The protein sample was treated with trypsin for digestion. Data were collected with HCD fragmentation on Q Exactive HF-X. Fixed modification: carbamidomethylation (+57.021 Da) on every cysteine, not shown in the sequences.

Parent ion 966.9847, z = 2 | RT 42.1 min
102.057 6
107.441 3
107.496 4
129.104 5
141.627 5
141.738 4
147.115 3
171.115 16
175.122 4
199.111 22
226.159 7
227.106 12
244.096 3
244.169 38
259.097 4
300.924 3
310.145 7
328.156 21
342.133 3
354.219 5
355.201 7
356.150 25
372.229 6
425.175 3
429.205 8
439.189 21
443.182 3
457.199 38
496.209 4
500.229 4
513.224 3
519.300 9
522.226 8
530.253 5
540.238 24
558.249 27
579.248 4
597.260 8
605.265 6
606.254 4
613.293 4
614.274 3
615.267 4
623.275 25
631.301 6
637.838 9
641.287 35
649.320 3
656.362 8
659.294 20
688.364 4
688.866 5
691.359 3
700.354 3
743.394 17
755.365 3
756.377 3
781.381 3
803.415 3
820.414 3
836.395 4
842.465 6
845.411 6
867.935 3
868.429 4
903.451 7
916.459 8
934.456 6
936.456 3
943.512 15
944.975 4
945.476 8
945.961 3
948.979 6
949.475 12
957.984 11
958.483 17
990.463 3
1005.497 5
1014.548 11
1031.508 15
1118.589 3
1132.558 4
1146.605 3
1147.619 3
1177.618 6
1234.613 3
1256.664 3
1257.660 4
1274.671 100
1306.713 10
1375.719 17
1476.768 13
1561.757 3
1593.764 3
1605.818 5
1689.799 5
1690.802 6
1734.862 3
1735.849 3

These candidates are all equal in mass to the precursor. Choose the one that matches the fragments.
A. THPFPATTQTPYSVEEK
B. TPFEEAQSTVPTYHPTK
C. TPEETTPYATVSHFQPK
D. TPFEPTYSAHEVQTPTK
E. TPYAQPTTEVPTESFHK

Pick C, TPEETTPYATVSHFQPK. Matched fragment ions of the b and y series: 2 for A, 5 for B, 26 for C, 6 for D and 6 for E.

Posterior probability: 99%
Assignments: imm(E) at 102.057; y1-H2O at 129.104; y1 at 147.115; a2 at 171.115; b2 at 199.111; y2-H2O at 226.159; int. PE at 227.106; y2 at 244.169; int. EE at 259.097; b3-H2O at 310.145; b3 at 328.156; y3-H2O at 354.219; y3-NH3 at 355.201; int. PEE at 356.150; y3 at 372.229; a4 at 429.205; b4-H2O at 439.189; b4 at 457.199; int. SHFQ at 500.229; y4 at 519.300; a5 at 530.253; b5-H2O at 540.238; b5 at 558.249; a6 at 631.301; y11++ at 637.838; b6-H2O at 641.287; y5 at 656.362; b6 at 659.294; y12++ at 688.364; y12++ iso1 at 688.866; y6 at 743.394; y14++ at 803.415; b15-H2O++ at 836.395; y7 at 842.465; b15++ at 845.411; y15++ at 867.935; y16++ at 916.459; y8 at 943.512; parent-H2O++ at 957.984; parent-H2O++ iso1 at 958.483; b9 at 990.463; y9 at 1014.548; y10 at 1177.618; y11-H2O at 1256.664; y11-H2O iso1 at 1257.660; y11 at 1274.671; y12 at 1375.719; y13 at 1476.768; y14 at 1605.818; b15 at 1689.799; b15 iso1 at 1690.802; y15 at 1734.862